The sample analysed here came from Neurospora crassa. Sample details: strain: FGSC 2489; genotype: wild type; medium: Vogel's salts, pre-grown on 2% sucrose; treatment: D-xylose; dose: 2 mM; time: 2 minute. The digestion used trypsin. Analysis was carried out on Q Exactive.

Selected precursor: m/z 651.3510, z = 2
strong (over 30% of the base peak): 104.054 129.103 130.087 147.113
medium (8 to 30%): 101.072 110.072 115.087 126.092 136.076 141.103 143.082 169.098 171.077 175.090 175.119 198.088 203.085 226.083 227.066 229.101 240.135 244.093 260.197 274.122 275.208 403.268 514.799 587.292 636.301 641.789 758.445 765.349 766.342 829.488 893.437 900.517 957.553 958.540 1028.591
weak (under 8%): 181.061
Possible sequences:
1. AAMAGAANQIQKK: 99%
Modified residues: none
Theoretical neutral mass: 1300.6922 Da
Matched intensity: 59%
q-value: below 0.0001
Taxon: Neurospora crassa
Precursor neutral mass: 1300.687 Da
Residues whose order the peaks leave open: N8-I10
Peak labels:
101.072,imm Q
104.054,imm M
115.087,a2
129.103,y1-18
130.087,y1-17
143.082,b2
147.113,y1
175.090,internal AM-28
203.085,internal AM
274.122,b3
275.208,y2
403.268,y3
514.799,y10^2
758.445,y6
829.488,y7
900.517,y8
957.553,y9
1028.591,y10